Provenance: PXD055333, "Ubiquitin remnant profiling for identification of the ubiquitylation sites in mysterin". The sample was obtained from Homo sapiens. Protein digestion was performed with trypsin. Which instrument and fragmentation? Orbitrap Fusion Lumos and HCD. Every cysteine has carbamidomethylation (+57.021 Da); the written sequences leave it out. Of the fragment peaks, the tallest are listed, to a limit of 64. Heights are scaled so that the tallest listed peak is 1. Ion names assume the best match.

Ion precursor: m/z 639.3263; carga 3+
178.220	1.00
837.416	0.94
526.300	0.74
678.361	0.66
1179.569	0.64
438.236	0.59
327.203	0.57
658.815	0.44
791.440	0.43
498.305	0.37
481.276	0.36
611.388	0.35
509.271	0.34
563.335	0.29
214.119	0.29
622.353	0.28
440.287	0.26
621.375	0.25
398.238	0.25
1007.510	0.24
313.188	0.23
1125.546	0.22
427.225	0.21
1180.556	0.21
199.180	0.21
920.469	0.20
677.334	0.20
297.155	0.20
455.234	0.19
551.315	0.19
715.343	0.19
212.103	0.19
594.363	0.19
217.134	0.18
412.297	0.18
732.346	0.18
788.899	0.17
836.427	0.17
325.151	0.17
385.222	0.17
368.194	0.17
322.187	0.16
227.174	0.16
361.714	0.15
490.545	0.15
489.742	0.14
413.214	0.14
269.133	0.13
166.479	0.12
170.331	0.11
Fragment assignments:
  322.187 y2
  563.335 y4
  678.361 y5
  791.440 y6
  920.469 y7
  1007.510 y8
  1179.569 y10
  658.815 y11++
  732.346 y12++
  788.899 y13++
  837.416 y14++
  455.234 b7++
  1125.546 b9
  677.334 b11++
  489.742 b8-H2O++
Hits: {"K[GG]PLFHGDSEIDQLFR": "99%"}
Modifications: a diglycine remnant of ubiquitin on K1
Calculated mass: 1914.9588 Da
Mass error: -0.9 ppm
Share of listed intensity explained: 35%
Cleavages seen: 11 of 14
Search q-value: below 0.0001
Measured neutral mass: 1914.957 Da
Order taken from the database: G6-D7, Q12-L13, F14-R15